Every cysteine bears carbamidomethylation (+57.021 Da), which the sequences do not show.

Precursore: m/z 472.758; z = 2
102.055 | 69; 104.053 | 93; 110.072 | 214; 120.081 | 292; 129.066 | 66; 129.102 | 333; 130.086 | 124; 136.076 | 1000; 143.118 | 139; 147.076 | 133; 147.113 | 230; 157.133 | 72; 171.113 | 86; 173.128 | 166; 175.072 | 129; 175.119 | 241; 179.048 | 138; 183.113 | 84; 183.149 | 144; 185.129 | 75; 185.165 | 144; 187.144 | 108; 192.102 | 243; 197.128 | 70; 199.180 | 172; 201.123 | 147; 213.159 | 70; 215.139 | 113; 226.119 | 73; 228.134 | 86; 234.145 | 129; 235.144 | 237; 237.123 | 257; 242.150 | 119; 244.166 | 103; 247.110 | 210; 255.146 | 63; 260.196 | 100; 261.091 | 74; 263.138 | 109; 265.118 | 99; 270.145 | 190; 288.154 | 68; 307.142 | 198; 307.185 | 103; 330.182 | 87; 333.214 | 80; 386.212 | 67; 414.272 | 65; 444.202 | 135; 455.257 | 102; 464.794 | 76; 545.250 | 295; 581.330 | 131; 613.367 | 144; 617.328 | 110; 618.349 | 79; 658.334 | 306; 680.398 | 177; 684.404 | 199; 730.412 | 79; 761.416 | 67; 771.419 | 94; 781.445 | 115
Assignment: YTVTFVSK
Confidence: 0.99
Alternative assignments: n/a
Share of listed intensity explained: 33% | Bond coverage: 6 of 7 | Order not shown by the fragments: T4-F5
Identified fragments:
147.11 → y1
234.15 → y2
333.21 → y3
581.33 → y5
680.40 → y6
781.45 → y7
265.12 → b2
129.10 → y1-18
130.09 → y1-17
247.11 → b2-18
237.12 → a2
120.08 → F immonium
136.08 → Y immonium

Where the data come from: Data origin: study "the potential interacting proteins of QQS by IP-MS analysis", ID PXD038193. The sample originates from Arabidopsis thaliana. The study looks for proteins that interact with QQS in Arabidopsis anthers at flower stages 12-15. Anthers from plants overexpressing tagged QQS (35S:QQS-Flag or 35S:QQS-GFP) and from wild type were immunoprecipitated with anti-FLAG or anti-GFP and analysed by MS. Wild type serves as the background control for each tag. Recorded for this sample: material: anthers; time: flower stage 12-15; genotype: QQS overexpression (35S:QQS-GFP); extract: anti-GFP immunoprecipitation. Cleavage enzyme: trypsin. The spectra come from LTQ, and fragmentation was by HCD.